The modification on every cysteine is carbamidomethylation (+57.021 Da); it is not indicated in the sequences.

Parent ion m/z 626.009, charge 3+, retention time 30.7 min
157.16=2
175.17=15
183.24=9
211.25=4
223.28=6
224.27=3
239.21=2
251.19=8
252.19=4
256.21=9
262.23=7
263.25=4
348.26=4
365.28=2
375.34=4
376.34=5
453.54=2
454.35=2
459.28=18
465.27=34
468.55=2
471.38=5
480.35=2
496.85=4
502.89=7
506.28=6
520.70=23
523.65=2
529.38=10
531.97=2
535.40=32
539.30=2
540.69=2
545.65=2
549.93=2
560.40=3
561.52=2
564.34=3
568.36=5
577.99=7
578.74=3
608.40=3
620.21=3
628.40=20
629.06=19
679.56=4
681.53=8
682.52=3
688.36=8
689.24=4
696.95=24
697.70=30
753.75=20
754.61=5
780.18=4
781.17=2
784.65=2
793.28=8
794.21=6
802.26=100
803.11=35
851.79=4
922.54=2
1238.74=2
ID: SSVPLHTDTTRPLPGAAR (confident)
Bond coverage: 7 of 17
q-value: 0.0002
Protein: Trichohyalin-plectin-homology domain-containing protein (Tb11.01.2800, Q383H7)
Location: 61-78
Organism: Trypanosoma brucei
Neutral mass: 1875.005 Da
Residues whose order the peaks leave open: S1-V3, D8-R11, P12-L13, P14-R18
Fragment annotation: 471.38: y5, 681.53: y7, 577.99: y11++, 628.40: y12++, 696.95: y13++, 465.27: y13+++, 753.75: y14++, 802.26: y15++, 535.40: y15+++, 454.35: y5-NH3, 1238.74: y12-NH3, 256.21: b3-H2O, 175.17: y1 or b2, 529.38: y15-H2O+++ or y15-NH3+++, 688.36: y13-H2O++ or y13-NH3++, 682.52: y7 isotope

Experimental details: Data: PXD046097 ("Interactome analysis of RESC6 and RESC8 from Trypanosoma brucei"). Taxon: Trypanosoma brucei. Biotin labelling (100 µM, 20 min), mitochondrial isolation, streptavidin bead pulldown, SDS-aided on-bead precipitation and trypsin digestion; nano-LC on a 65 cm CSH C18 column, Orbitrap Fusion Lumos, DDA with HCD and ion trap MS2. Experimental condition: strain: procyclic form 29-13; material: mitochondrial extract; extract: streptavidin pulldown of biotinylated proteins; genotype: RESC8-TurboID, RESC14 RNAi. The peptides result from digestion with trypsin. The fragmentation method was HCD, and the measurements were made on Orbitrap Fusion Lumos. The fragment scans are low resolution (about ±0.5 m/z).